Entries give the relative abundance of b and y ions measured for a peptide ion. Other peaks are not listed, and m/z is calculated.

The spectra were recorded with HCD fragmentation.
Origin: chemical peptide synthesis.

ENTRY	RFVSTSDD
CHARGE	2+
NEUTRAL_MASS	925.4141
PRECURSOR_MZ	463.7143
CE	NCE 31
    Ion m/z  height (%)  annotation
-----------------------------------
    793.384         100          b7
    134.045          98          y1
    249.072          70          y2
    403.245          67          b3
    490.277          65          b4
    591.325          63          b5
    678.357          52          b6
    304.177          13          b2
//

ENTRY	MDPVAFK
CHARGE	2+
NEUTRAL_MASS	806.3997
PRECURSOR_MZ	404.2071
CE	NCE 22
    Ion m/z  height (%)  annotation
-----------------------------------
    561.340         100          y5
    281.173          55        y5^2
    247.075          42          b2
    676.366          27          y6
    365.218          10          y3
    294.181           3          y2
    464.287           3          y4
    147.113           2          y1
    338.687           1        y6^2
//

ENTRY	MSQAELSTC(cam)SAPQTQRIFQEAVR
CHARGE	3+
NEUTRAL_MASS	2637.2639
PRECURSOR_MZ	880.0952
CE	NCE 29
    Ion m/z  height (%)  annotation
-----------------------------------
    989.992         100       y17^2
   1046.534          70       y18^2
   1111.055          45       y19^2
    946.476          43       y16^2
   1146.574          39       y20^2
    895.952          24       y15^2
    736.902          22       y12^2
    815.937          17       y14^2
    347.138          12          b3
    418.175          10          b4
    547.218          10          b5
    772.421          10       y13^2
    660.302           5          b6
   1210.603           5       y21^2
    175.119           4          y1
    219.080           4          b2
    345.224           2          y3
    747.334           2          b7
   1254.119           2       y22^2
//

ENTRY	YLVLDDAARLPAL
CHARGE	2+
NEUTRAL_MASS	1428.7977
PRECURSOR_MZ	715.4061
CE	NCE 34
    Ion m/z  height (%)  annotation
-----------------------------------
    277.155         100          b2
   1054.589          45         y10
    941.505          40          y9
   1153.658          28         y11
    826.478          24          y8
    711.451          22          y7
    376.223          18          b3
    300.192          16          y3
    640.414           9          y6
   1017.536           7          b9
    569.377           6          y5
    413.276           3          y4
   1130.620           3         b10
    203.139           2          y2
   1266.742           2         y12
    132.102           1          y1
//

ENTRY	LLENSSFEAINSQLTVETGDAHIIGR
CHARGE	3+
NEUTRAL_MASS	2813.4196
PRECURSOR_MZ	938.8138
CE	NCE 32
    Ion m/z  height (%)  annotation
-----------------------------------
    939.501         100          y9
   1068.543          50         y10
   1268.659          37         y12
    227.175          32          b2
    666.405          26          y6
    838.453          24          y8
   1167.612          23         y11
    345.224          22          y3
    232.140          21          y2
   1218.600          19         b11
   1381.743          17         y13
    175.119          13          y1
    458.309          13          y4
    595.367          10          y5
    470.261           9          b4
   1710.877           9         y16
    356.218           8          b3
    644.325           7          b6
    855.942           7       y16^2
    991.473           7          b9
   1596.834           7         y15
    781.432           6          y7
    634.833           5       y12^2
    912.484           5       y17^2
    948.003           5       y18^2
   1012.524           5       y19^2
    534.775           4       y10^2
   1104.557           4         b10
   1509.802           4         y14
    557.293           3          b5
    584.309           3       y11^2
    691.375           3       y13^2
    920.436           3          b8
    798.921           2       y15^2
//

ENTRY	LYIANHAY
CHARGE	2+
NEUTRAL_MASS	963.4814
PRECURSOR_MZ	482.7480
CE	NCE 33
    Ion m/z  height (%)  annotation
-----------------------------------
    688.341         100          y6
    277.155          70          b2
    575.257          63          y5
    390.177          57          y3
    182.081          51          y1
    426.206          38        y7^2
    851.405          28          y7
    504.220          27          y4
    253.118           9          y2
    390.239           4          b3
    344.674           2        y6^2
    461.276           2          b4
//

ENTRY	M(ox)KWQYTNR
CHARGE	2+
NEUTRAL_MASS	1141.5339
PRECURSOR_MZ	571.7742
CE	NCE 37
    Ion m/z  height (%)  annotation
-----------------------------------
    867.411         100          y6
    681.331          55          y5
    553.273          30          y4
    276.138          19          b2
    175.119          12          y1
    390.210          11          y3
    462.217           8          b3
    995.506           7          y7
    498.257           6        y7^2
    289.162           5          y2
    277.140           2        y4^2
//

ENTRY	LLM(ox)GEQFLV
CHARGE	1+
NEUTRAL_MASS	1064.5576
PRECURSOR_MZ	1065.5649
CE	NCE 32
    Ion m/z  height (%)  annotation
-----------------------------------
    835.402         100          b7
    688.333          70          b6
    560.275          69          b5
    374.211          64          b3
    227.175          34          b2
    948.486          23          b8
    431.232          21          b4
    506.297          11          y4
    231.170           8          y2
    839.397           7          y7
    378.239           4          y3
//

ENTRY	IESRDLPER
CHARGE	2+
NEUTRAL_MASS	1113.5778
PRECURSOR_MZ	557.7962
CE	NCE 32
    Ion m/z  height (%)  annotation
-----------------------------------
    436.733         100        y7^2
    175.119          36          y1
    514.298          32          y4
    601.294          28          b5
    940.473          21          b8
    714.378          11          b6
    401.214           8          y3
    629.325           8          y5
    243.134           7          b2
    486.267           2          b4
    501.254           2        y8^2
    811.431           1          b7
//

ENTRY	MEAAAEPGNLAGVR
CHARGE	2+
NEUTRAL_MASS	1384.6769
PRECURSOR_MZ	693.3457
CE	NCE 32
    Ion m/z  height (%)  annotation
-----------------------------------
    783.447         100          y8
    983.527          28         y10
    332.127          25          b3
    261.090          24          b2
    912.490          22          y9
   1125.601          15         y12
   1054.564          14         y11
    403.165           8          b4
    175.119           4          y1
    392.227           4        y8^2
    686.394           4          y7
    331.209           3          y3
    402.246           3          y4
    474.202           3          b5
    515.330           2          y5
    603.244           1          b6
   1254.644           1         y13
//